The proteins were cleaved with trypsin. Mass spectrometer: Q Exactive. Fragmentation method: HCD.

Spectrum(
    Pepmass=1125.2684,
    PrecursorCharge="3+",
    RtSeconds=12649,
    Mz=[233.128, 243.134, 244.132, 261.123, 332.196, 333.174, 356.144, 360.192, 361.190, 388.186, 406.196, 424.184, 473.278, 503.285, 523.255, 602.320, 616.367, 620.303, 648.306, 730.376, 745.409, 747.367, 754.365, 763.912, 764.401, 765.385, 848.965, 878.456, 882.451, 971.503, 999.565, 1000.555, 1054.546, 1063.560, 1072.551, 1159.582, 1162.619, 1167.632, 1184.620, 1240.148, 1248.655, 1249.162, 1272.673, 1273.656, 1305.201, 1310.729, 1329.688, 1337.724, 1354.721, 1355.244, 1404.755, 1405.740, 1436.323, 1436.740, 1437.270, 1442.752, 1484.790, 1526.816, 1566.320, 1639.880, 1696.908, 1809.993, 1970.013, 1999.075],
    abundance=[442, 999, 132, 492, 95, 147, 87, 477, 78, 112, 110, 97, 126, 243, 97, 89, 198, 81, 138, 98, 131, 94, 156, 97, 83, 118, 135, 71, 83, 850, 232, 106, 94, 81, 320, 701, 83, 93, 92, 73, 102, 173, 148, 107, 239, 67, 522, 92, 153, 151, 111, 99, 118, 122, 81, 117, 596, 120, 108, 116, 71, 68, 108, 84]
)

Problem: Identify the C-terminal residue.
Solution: Alanine [A].

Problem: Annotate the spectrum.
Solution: 333.17 -> y3 +DKA, 503.29 -> y5 +GL, 616.37 -> y6 +L, 745.41 -> y7 +E, 971.50 -> y9 +PE, 1072.55 -> y10 +T, 1159.58 -> y11 +S, 1272.67 -> y12 +I, 1329.69 -> y13 +G, 1442.75 -> y14 +L, 1970.01 -> y19, 1063.56 -> y20++ +R, 1184.62 -> y22++ +EL, 1305.20 -> y24++ +IQ, 1354.72 -> y25++ +V, 1484.79 -> y27++ +PY, 1566.32 -> y28++ +Y, 243.13 -> b2 +EI, 406.20 -> b3 +Y, 765.39 -> b6 +PYV, 878.46 -> b7 +I, 1248.66 -> b10 +QEL, 1404.76 -> b11 +R, 1054.55 -> y10-H2O, 1240.15 -> y23-NH3++, 388.19 -> b3-H2O, 648.31 -> b5-H2O, 747.37 -> b6-H2O, 233.13 -> int(YP-CO), 261.12 -> int(YP), 356.14 -> int(PEE), 360.19 -> int(PYV), 424.18 -> int(YPY), 473.28 -> int(PYVI), 523.26 -> int(YPYV), 730.38 -> int(PYVIQE)

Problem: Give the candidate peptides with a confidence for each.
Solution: {"EIYPYVIQELRPTLSELGISTPEELGLDKA": "99%"}

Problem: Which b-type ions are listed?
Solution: b2, b3, b6, b7, b10 and b11.

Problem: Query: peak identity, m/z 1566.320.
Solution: m/z 1566.320 is labelled y28++, which refers to the last 28 residues (YPYVIQELRPTLSELGISTPEELGLDKA), charge 2+.

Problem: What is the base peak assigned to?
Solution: That's b2 at m/z 243.134, in other words the first 2 residues (EI), charge 1+.